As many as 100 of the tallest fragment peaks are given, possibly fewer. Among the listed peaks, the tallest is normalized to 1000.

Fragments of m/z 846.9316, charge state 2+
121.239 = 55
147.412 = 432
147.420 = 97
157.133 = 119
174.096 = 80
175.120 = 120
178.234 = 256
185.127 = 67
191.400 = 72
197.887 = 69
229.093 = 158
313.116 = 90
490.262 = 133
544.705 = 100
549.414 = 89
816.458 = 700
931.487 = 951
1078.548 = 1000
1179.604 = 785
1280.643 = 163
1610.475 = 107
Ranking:
- ALNNTTFN(+0.98)GGVISVER 99%
Mods: deamidation on N8
Theoretical neutral mass: 1691.8479 Da
Intensity explained: 74%
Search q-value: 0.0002
Protein match: RNA-binding protein 4.1-like isoform X1 (LOC113504925, A0A7E5WR67)
Position in protein: 57-72
Protein's organism: Trichoplusia ni
Precursor neutral mass: 1691.849 Da
Fragment ions: 175.120 is y1 | 490.262 is y4 | 816.458 is y8 | 931.487 is y9 | 1078.548 is y10 | 1179.604 is y11 | 1280.643 is y12 | 185.127 is b2 | 157.133 is a2 | 229.093 is int NN

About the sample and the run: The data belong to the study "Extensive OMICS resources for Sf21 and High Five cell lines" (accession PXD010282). The study's record names Spodoptera frugiperda and Trichoplusia ni. The protein sample was treated with trypsin for digestion. Note that fragments of known charge are reported as if singly charged.